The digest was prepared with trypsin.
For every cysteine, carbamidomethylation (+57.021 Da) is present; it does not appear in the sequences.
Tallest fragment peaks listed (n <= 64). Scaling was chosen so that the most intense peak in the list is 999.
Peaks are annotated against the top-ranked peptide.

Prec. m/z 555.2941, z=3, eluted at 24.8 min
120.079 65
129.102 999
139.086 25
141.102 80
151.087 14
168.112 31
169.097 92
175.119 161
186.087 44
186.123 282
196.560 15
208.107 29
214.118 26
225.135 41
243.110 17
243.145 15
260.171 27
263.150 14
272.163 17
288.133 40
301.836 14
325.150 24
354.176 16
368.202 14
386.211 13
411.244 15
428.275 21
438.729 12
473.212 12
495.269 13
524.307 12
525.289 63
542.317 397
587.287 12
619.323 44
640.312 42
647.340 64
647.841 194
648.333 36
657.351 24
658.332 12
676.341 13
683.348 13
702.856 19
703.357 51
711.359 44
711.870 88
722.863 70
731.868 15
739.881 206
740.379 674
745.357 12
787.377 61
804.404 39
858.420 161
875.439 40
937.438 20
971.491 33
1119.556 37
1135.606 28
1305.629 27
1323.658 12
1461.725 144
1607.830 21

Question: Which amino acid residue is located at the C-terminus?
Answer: Arginine (R)

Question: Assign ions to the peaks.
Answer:
mz,ion
542.317,y4
186.123,b2
739.881,y13++
858.420,y7-NH3
175.119,y1
1461.725,y13-NH3
169.097,b2-NH3
120.079,Imm-F
647.340,y11++
525.289,y4-NH3
787.377,y6-NH3
186.087,int. GQ
711.359,y12++
640.312,y5-NH3
225.135,b3-H2O
875.439,y7
804.404,y6
971.491,y8-NH3
168.112,b2-H2O
1135.606,y9
657.351,y5
428.275,y3
702.856,y12-NH3++
243.110,int. GQG
354.176,b4-NH3
243.145,b3
411.244,y3-NH3
368.202,int. NPR
263.150,y4-NH3++
676.341,b7
386.211,b8-H2O++
495.269,b10-H2O++
658.332,b7-H2O
524.307,y4-H2O

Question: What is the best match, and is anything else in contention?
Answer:
1. GKGQGTFIAFDNPRR (very strong)